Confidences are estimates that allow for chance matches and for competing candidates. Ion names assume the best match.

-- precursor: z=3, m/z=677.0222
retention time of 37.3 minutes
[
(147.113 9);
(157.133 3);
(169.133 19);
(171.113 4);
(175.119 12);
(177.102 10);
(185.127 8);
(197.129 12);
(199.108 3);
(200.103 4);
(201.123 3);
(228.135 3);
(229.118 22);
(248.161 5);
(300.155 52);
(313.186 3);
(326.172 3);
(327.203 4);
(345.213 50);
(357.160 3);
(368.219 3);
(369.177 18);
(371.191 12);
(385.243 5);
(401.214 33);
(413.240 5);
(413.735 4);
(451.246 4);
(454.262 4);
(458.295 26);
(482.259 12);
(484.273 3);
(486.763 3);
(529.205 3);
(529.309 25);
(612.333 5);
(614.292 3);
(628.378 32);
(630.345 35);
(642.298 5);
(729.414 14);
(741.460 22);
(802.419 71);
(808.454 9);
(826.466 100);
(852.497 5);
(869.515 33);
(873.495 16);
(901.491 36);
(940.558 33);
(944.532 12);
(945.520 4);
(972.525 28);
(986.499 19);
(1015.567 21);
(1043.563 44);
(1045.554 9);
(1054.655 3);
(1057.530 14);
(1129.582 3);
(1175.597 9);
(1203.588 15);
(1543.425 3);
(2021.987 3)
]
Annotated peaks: {"147.113": "y(1)", "169.133": "int(PV-CO)", "171.113": "int(VA)", "177.102": "a(1)", "197.129": "int(PV)", "199.108": "int(PT)", "201.123": "int(DL-CO)", "228.135": "int(GVA)", "229.118": "int(DL)", "248.161": "y(2)", "326.172": "int(DLP)", "327.203": "y(3)-H2O", "345.213": "y(3)", "357.160": "int(C(+57.02)PV)", "369.177": "int(PVGD)", "413.735": "y(8)++", "451.246": "b(8)++", "458.295": "y(4)", "482.259": "int(PVGDL)", "486.763": "b(9)++", "612.333": "y(6)-H2O", "630.345": "y(6)", "729.414": "y(7)", "802.419": "b(7)", "808.454": "y(8)-H2O", "826.466": "y(8)", "873.495": "a(8)", "901.491": "b(8)", "944.532": "a(9)", "972.525": "b(9)", "986.499": "y(9)", "1015.567": "a(10)", "1043.563": "b(10)", "1057.530": "y(10)", "1175.597": "a(11)", "1203.588": "b(11)"}
Leading candidate: (+57.02)-FTRPSVGVAAC(+57.02)PVGDLPTK [uncertain, 55%]
Measured neutral mass: 2028.045 Da

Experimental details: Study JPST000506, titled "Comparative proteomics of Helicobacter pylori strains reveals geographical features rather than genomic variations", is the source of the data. Sample conditions: organism: Helicobacter pylori. The digestion used trypsin.